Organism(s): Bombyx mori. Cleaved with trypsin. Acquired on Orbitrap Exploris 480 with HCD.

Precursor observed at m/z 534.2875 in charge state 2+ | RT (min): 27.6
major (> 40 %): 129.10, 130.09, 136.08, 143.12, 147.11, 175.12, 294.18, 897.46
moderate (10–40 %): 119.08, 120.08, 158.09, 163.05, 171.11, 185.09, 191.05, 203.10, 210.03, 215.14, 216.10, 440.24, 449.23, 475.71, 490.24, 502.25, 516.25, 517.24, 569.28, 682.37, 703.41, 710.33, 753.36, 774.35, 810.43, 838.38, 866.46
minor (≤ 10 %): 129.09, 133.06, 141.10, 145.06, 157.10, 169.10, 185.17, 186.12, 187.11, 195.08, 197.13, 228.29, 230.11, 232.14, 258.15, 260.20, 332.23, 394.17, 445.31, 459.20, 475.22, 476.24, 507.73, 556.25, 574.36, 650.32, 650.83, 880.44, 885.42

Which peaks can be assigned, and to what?
* 143.12 = a2
* 897.46 = y8
* 175.12 = y1
* 171.11 = b2
* 569.28 = y4
* 810.43 = y7
* 682.37 = y5
* 440.24 = y3
* 216.10 = internal-SGA
* 449.23 = y8^2
* 158.09 = y1-NH3
* 258.15 = b3
* 880.44 = y8-NH3

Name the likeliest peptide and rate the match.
{"AVSGALEQHR": "98%"}

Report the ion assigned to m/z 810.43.
m/z: 810.43 | Ion: y7 | Description: the last 7 residues (GALEQHR), charge 1+

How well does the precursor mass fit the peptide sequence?
With a calculated m/z of 534.2833, the error comes to +7.9 ppm.

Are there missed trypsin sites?
Zero missed sites.